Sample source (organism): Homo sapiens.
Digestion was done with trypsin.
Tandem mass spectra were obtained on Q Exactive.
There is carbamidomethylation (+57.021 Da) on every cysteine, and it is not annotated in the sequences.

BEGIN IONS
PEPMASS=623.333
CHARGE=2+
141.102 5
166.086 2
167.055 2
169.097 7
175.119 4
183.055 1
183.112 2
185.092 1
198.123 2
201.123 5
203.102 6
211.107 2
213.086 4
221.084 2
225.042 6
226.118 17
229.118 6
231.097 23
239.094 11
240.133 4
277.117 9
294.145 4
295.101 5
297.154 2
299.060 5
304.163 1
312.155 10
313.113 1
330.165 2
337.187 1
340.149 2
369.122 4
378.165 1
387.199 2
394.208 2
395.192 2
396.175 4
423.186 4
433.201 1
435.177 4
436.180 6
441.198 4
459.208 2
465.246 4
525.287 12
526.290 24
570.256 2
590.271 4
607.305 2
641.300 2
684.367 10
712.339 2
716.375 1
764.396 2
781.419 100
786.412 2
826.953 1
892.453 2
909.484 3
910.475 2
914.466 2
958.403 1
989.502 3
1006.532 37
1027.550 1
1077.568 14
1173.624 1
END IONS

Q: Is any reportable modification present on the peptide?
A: No.

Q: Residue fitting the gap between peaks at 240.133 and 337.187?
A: Gap of 97.054 observed, consistent with residue mass 97.053 for proline (P).

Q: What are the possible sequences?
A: APAPQPPSLPDR (0.99)

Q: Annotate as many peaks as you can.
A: 141.102 = a2, 169.097 = b2, 175.119 = y1, 183.112 = internal SL-H2O, 185.092 = internal PS, 198.123 = internal PQ-CO, 201.123 = internal SL, 213.086 = internal PD, 226.118 = internal PQ, 240.133 = b3, 297.154 = internal APQ, 337.187 = b4, 387.199 = y3, 394.208 = internal PAPQ, 465.246 = b5, 607.305 = internal PPSLPD, 684.367 = y6, 764.396 = y7-NH3, 781.419 = y7, 892.453 = y8-NH3, 909.484 = y8, 989.502 = y9-NH3, 1006.532 = y9, 1077.568 = y10

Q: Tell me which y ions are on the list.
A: y1, y3, y6, y7, y8, y9 and y10.